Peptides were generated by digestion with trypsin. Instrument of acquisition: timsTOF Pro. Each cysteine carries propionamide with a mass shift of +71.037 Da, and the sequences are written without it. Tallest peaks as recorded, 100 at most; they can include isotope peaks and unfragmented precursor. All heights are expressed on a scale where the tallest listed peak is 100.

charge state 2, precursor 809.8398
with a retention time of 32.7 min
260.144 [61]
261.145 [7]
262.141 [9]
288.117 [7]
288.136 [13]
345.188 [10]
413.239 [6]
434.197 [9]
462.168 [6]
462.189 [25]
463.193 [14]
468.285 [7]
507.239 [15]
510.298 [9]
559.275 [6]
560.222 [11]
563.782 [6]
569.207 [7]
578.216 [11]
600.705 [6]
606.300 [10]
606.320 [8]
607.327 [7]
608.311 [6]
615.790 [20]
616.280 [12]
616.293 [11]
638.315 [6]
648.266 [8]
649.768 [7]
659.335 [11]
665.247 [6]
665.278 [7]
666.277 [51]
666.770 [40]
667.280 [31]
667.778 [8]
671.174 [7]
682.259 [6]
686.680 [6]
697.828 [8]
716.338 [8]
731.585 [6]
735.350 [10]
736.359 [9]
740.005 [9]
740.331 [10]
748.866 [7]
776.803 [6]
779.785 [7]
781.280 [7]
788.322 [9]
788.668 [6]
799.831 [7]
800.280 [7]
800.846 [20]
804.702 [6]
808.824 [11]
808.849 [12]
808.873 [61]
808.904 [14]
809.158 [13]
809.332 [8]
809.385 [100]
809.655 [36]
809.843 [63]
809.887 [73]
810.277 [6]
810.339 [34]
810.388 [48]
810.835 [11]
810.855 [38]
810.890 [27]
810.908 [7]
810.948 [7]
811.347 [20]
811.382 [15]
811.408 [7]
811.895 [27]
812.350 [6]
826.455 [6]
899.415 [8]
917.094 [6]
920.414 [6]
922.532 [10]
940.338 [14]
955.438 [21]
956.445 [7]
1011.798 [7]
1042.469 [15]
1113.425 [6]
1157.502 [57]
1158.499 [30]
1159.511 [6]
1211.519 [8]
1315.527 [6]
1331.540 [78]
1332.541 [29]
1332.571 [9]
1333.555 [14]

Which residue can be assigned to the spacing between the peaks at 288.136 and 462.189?
The interval measures 174.053 and matches cysteine (C) with propionamide, residue mass 174.046.

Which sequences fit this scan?
CICN[+0.9840]SGYEVDSTGK
P(correct): 99%

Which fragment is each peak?
a2 260.144
a2 isotope 261.145
b2 288.136
a3 434.197
b3 462.189
b3 isotope 463.193
y5 507.239
y6 606.300
y12 2+ 666.277
y7 735.350
y7 isotope 736.359
parent-H2O 2+ 800.846
parent 2+ 809.843
parent 2+ isotope 810.339
parent 2+ 2nd isotope 810.835
y9 955.438
y9 isotope 956.445
y10 1042.469
y11 1157.502
y11 isotope 1158.499
y11 2nd isotope 1159.511
y12 1331.540
y12 isotope 1332.541
y12 2nd isotope 1333.555

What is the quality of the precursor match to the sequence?
The theoretical m/z is 809.8398, which gives an error of 0.0 ppm.

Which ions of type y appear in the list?
y5, y6, y7, y9, y10, y11 and y12.

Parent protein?
Fibrillin-1 (FBN1, P35555), residues 748 to 761.

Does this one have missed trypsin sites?
None present.